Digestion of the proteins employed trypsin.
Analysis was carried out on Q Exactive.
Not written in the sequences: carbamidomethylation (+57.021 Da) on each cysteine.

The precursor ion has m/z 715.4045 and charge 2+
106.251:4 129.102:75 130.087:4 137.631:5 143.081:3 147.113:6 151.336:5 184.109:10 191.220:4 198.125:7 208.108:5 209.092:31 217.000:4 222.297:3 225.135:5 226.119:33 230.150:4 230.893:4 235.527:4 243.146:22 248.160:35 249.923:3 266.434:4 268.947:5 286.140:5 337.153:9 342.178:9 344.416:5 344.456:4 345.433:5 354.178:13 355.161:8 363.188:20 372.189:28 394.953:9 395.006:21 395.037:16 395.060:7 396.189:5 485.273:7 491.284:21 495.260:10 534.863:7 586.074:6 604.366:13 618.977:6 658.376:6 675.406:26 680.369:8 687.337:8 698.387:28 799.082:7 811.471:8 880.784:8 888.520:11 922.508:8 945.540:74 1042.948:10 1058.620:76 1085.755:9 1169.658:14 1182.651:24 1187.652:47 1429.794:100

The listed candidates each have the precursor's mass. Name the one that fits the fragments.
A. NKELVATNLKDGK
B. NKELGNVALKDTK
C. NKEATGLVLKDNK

B; NKELGNVALKDTK.

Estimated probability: 99%
Assigned peaks: 129.102 = y_1-H2O, 130.087 = y_1-NH3, 147.113 = y_1, 225.135 = b_2-H2O, 226.119 = b_2-NH3, 230.150 = y_2-H2O, 243.146 = b_2, 248.160 = y_2, 342.178 = internal GNVA, 354.178 = b_3-H2O, 355.161 = b_3-NH3, 363.188 = y_3, 372.189 = b_3, 485.273 = b_4, 491.284 = y_4, 604.366 = y_5, 658.376 = y_12^2, 675.406 = y_6, 888.520 = y_8, 922.508 = b_9-NH3, 945.540 = y_9, 1058.620 = y_10, 1169.658 = y_11-H2O, 1182.651 = b_11, 1187.652 = y_11